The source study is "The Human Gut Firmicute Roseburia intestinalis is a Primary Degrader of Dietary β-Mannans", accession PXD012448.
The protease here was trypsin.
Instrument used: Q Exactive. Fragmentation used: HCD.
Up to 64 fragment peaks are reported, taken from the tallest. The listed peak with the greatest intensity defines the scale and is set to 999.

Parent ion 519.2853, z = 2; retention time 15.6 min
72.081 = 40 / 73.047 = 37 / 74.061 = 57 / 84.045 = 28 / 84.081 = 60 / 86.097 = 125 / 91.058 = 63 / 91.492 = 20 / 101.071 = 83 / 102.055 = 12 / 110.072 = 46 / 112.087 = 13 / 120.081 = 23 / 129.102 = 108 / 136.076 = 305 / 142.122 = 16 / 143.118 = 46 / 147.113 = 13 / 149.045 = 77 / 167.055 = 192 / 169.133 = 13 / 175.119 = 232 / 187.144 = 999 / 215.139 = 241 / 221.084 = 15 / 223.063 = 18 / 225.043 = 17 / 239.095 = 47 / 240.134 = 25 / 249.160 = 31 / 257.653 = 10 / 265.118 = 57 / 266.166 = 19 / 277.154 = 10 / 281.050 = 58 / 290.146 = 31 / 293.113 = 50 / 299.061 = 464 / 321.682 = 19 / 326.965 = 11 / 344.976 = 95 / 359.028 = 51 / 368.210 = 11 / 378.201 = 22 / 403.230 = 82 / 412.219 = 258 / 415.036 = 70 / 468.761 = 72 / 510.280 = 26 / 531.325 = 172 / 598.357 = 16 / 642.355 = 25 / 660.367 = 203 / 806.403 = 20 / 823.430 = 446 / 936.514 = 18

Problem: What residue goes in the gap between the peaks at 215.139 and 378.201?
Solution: Observed 163.062, residue mass 163.063, matched to tyrosine (Y).

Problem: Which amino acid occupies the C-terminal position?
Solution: Arginine, i.e. R.

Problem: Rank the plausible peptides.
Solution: TLYEKLDR
Estimated probability: 0.99

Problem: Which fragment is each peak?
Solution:
* 74.06 = a1
* 84.05 = imm E-H2O
* 84.08 = imm K-NH3
* 86.10 = imm L/I
* 102.06 = imm E
* 112.09 = imm R-NH3
* 136.08 = imm Y
* 175.12 = y1
* 187.14 = a2
* 215.14 = b2
* 249.16 = int LY-CO
* 257.65 = y4-NH3++
* 265.12 = int YE-CO
* 266.17 = y4++
* 277.15 = int LY
* 290.15 = y2
* 293.11 = int YE
* 321.68 = y5-H2O++
* 378.20 = b3
* 403.23 = y3
* 412.22 = y6++
* 468.76 = y7++
* 510.28 = p-H2O++
* 531.33 = y4
* 642.36 = y5-H2O
* 660.37 = y5
* 806.40 = y6-NH3
* 823.43 = y6
* 936.51 = y7

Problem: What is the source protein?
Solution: Tagatose-6-phosphate kinase (lacC, A0AAQ2Z8I7), residues 116 to 123; the same sequence is also encoded elsewhere (other genes: 1).